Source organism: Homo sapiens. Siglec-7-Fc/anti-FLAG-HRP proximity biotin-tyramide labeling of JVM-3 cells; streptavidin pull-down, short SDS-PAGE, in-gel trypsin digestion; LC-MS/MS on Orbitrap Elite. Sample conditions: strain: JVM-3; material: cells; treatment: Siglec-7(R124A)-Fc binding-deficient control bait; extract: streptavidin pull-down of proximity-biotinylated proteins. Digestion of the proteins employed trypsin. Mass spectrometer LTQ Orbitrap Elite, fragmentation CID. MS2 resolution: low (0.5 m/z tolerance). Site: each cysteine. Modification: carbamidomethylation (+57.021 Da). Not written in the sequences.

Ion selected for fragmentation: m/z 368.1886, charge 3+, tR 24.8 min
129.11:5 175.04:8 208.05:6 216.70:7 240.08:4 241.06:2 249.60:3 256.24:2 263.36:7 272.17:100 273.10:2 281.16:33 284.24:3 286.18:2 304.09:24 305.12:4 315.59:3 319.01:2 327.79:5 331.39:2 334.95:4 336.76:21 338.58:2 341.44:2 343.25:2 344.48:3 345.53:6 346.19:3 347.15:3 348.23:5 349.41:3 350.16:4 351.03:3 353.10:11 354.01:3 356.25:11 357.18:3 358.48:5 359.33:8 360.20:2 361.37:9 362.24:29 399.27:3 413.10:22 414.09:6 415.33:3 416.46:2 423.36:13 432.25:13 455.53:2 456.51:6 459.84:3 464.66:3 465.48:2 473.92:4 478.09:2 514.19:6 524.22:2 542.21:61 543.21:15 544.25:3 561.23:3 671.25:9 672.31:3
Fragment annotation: 175.04 = y1 +R, 304.09 = y2 +E, 432.25 = y3 +K, 561.23 = y4 +E, 281.16 = y4²⁺, 413.10 = b3 +(fo)-RVE, 542.21 = b4 +E, 671.25 = b5 +E, 464.66 = b7²⁺ +KE, 362.24 = precursor-H2O³⁺, 414.09 = b3 iso1, 543.21 = b4 iso1
Best candidate: (fo)-RVEEEKER
Confidence: 85%
Could also be: something unlisted, probability 15%
Formula: C44H75N15O18 | Monoisotopic mass: 1101.5415 Da | Mass error: +2.3 ppm | Share of listed intensity explained: 41% | Bond coverage: 5 of 7 | Protein match: A-kinase anchor protein 17A (AKAP17A, Q02040) | Residues: 416-423 | Taxon: Homo sapiens | Measured neutral mass: 1101.544 Da | Residues the ladder does not order: R1-E3